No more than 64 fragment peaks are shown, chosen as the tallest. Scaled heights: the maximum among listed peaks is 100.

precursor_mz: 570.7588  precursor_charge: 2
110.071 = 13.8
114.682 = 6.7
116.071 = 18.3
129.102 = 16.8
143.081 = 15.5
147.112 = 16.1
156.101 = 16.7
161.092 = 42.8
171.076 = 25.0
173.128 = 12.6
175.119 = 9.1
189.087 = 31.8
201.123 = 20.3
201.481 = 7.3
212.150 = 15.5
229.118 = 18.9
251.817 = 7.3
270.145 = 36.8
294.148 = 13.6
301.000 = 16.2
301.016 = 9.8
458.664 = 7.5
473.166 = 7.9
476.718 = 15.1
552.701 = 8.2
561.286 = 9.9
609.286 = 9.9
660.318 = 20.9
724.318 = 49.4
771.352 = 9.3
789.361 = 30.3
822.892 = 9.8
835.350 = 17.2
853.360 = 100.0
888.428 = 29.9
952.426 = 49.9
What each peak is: 147.112 (y1 +K) | 294.148 (y2 +M[Oxidation]) | 609.286 (y4 +DK[Lactyl]) | 724.318 (y5 +D) | 853.360 (y6 +E) | 952.426 (y7 +V) | 476.718 (y7^2) | 189.087 (b2 +ST) | 129.102 (y1-H2O) | 660.318 (y5-CH4SO) | 789.361 (y6-CH4SO) | 835.350 (y6-H2O) | 888.428 (y7-CH4SO) | 171.076 (b2-H2O) | 270.145 (b3-H2O) | 161.092 (a2) | 173.128 (internal TV-CO) | 201.123 (internal TV) | 229.118 (internal VE)
First choice: STVEDDK[Lactyl]M[Oxidation]K - 85%
Modifications: lactylation on K7 and oxidation on M8
Chemical formula: C45H77N11O21S
Matched intensity: 75%
Bond coverage: 6 of 8
Observed mass: 1139.503 Da
Order not shown by the fragments: S1-T2, D6-K7

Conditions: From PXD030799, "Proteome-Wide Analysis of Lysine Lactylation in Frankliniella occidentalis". The origin of the sample is Frankliniella sp. BIOUG14947-G11. The digestion used trypsin. Data were collected with HCD fragmentation on Q Exactive HF.